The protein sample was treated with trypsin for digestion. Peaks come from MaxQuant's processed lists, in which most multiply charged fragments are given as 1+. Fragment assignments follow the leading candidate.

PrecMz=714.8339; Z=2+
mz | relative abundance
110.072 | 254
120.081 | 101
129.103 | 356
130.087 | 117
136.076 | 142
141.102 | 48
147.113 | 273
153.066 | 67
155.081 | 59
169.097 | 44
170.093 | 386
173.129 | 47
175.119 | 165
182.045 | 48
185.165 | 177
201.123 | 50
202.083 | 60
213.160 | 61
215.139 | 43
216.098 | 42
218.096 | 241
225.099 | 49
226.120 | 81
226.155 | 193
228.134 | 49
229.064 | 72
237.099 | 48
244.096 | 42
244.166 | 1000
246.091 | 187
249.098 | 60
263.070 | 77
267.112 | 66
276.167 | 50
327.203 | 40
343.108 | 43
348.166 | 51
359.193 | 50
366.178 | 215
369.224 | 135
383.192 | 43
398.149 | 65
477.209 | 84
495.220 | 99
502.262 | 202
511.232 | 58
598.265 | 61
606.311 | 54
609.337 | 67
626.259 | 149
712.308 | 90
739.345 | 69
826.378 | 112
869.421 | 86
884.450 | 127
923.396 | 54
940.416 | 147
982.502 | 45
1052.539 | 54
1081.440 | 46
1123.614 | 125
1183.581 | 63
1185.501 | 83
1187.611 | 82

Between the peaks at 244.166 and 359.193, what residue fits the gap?
They sit 115.027 apart, and that matches aspartate (D) (residue mass 115.027).

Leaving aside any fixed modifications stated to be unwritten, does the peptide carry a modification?
No, none to report.

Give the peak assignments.
244.166	y2
129.103	y1-18
147.113	y1
110.072	H immonium
218.096	a2
366.178	int HID
226.155	y2-18
246.091	b2
130.087	y1-17
495.220	int EHID
869.421	y7
1185.501	b10
229.064	b2-17
609.337	y5
398.149	int MEH
1183.581	y10
511.232	int LMEH
359.193	y3
982.502	y8
343.108	b3-17

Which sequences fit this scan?
NMNSLMEHIDPK (99%)